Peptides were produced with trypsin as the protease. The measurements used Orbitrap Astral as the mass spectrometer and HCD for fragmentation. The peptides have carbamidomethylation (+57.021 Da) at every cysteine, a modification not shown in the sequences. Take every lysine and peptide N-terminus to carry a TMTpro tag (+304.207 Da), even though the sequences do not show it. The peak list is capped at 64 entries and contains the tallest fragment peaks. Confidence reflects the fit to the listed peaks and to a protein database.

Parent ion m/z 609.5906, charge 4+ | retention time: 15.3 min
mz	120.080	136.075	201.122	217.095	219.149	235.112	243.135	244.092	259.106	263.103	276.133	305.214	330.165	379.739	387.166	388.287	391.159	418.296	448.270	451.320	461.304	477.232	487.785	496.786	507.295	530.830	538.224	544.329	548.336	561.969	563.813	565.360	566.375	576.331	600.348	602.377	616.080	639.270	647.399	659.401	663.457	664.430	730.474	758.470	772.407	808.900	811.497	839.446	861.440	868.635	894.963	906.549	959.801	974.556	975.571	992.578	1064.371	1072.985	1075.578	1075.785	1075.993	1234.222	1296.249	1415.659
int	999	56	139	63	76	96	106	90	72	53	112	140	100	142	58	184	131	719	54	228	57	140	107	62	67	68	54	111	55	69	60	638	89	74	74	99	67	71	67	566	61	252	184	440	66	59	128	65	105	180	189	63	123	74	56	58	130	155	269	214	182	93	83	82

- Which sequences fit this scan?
  LPSGVFSLEFQDFVNK, very strong, 99%

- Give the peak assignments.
  120.080 (imm(F)); 201.122 (SL internal); 243.135 (LE internal); 244.092 (QD internal); 263.103 (DF internal); 276.133 (FQ internal); 305.214 (cleaved tag); 330.165 (SLE internal); 391.159 (FQD internal); 418.296 (b1); 451.320 (y1); 477.232 (FSLE internal); 538.224 (FQDF internal); 548.336 (y2-NH3); 565.360 (y2); 602.377 (b3); 647.399 (y3-NH3); 659.401 (b4); 664.430 (y3); 730.474 (a5); 758.470 (b5); 811.497 (y4); 839.446 (y11++); 974.556 (b7-H2O); 992.578 (b7)

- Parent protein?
  Dual specificity mitogen-activated protein kinase kinase 1 (MAP2K1, Q02750), residues 325 to 340.

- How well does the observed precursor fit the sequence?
  The deviation from the calculated m/z of 609.5921 is -2.5 ppm.

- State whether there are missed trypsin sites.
  No site was missed.